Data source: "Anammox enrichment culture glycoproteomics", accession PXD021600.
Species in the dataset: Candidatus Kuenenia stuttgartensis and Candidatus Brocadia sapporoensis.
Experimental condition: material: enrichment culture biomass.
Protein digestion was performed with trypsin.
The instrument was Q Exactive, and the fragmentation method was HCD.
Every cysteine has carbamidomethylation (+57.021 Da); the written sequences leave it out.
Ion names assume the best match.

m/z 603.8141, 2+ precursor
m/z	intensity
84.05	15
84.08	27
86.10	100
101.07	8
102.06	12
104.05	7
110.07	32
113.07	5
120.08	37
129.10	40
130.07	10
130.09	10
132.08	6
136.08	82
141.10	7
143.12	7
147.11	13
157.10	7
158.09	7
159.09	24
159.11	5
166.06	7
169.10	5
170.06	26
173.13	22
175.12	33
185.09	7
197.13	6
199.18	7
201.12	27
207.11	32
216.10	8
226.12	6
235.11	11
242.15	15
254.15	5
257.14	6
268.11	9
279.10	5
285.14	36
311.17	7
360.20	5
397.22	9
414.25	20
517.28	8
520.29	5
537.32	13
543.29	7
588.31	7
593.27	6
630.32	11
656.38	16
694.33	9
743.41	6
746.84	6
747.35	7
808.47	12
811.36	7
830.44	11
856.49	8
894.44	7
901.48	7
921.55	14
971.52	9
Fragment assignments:
ion	m/z
y1 +R	175.12
y5	593.27
y6 +T	694.33
y8 +SL	894.44
b3 +AGL	242.15
y1-NH3	158.09
y6-CH4SO	630.32
y7-CH4SO	743.41
y8-CH4SO	830.44
y9-CH4SO	901.48
a2	101.07
imm. L/I	86.10
imm. M	104.05
Suggested sequence: AGLASLTGDVM(ox)R [very likely]
Share of listed intensity explained: 24%; Backbone bonds with an ion: 5 of 11; Measured neutral mass: 1205.614 Da; Residues the ladder does not order: A1-L3, S5-L6, G8-M11